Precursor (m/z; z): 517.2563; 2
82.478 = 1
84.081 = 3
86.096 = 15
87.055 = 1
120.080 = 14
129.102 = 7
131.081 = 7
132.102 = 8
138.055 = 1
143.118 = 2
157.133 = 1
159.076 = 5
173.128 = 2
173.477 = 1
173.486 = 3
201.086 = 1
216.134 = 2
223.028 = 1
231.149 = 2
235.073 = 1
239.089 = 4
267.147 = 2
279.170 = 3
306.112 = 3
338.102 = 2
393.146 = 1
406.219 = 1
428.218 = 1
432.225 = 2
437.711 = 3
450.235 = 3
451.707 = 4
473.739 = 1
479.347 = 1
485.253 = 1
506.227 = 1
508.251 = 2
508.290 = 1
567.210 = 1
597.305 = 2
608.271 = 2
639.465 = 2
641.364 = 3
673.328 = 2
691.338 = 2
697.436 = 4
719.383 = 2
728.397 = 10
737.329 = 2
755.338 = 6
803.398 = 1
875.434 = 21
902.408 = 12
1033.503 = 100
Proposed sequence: SAM(ox)SSKFFL
Confidence in the match: 99%
Calculated mass: 1032.4950 Da | Share of listed intensity explained: 81% | Bond coverage: 7 of 8 | From protein: Protein Wnt-5a (WNT5A, P41221) | Species: Homo sapiens | Measured neutral mass: 1032.498 Da | Residues the ladder does not order: S5-K6
Fragment ions: {"132.102": "y1 +L", "279.170": "y2 +F", "641.364": "y5 +SKF", "728.397": "y6 +S", "875.434": "y7 +M(ox)", "473.739": "y8++ +A", "159.076": "b2 +SA", "306.112": "b3 +M(ox)", "393.146": "b4 +S", "608.271": "b6 +SK", "755.338": "b7 +F", "902.408": "b8 +F", "451.707": "b8++", "691.338": "b7-CH4SO", "737.329": "b7-H2O", "131.081": "a2", "485.253": "p-CH4SO++", "508.251": "p-H2O++", "1033.503": "p", "216.134": "int(SK)", "235.073": "int(M(ox)S)", "450.235": "int(SSKF)", "84.081": "immonium K-NH3", "86.096": "immonium L/I", "120.080": "immonium F"}

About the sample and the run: Taxon: Homo sapiens. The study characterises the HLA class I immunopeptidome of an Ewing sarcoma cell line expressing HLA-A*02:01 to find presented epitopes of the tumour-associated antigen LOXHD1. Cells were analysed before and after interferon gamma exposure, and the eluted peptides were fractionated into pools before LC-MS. Experimental condition: run type: fraction series; strain: SK-N-MC expressing HLA-A*02:01; material: cells; health: Ewing sarcoma; treatment: untreated; extract: HLA class I peptides (bb7.2 immunoprecipitation); fraction: 8. Take into account that no protease digestion was applied to these peptides. Data were collected on Orbitrap Fusion.